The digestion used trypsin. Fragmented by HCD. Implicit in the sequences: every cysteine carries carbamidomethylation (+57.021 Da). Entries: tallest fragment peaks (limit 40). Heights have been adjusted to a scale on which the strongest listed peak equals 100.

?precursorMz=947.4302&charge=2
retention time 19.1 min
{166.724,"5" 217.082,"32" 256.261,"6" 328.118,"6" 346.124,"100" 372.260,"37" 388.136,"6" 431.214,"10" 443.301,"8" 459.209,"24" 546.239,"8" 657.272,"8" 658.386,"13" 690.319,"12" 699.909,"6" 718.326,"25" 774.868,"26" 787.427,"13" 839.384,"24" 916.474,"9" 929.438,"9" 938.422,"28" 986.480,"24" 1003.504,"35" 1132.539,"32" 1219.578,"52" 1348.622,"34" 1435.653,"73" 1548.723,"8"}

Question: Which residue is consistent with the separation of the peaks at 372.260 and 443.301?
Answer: The separation is 71.041, consistent with alanine (A) at residue mass 71.037.

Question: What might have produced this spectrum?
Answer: SEEISESESEETNAPKK
How sure: 99%
Other possibilities: none found

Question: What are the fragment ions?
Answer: 372.260: y3, 443.301: y4, 658.386: y6, 787.427: y7, 916.474: y8, 1003.504: y9, 1132.539: y10, 1219.578: y11, 1348.622: y12, 1435.653: y13, 718.326: y13^2+, 1548.723: y14, 774.868: y14^2+, 839.384: y15^2+, 217.082: b2, 346.124: b3, 459.209: b4, 546.239: b5, 986.480: y9-17, 328.118: b3-18, 657.272: b6-18, 431.214: a4, 938.422: precursor-18^2+

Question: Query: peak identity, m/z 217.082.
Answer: The peak at m/z 217.082 belongs to b2, i.e. the first 2 residues (SE), charge 1+.

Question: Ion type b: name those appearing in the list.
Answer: b2, b3, b4 and b5.

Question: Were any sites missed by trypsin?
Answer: The number of missed sites is 1: after K16.

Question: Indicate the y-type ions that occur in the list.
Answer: y3, y4, y6, y7, y8, y9, y10, y11, y12, y13, y14 and y15.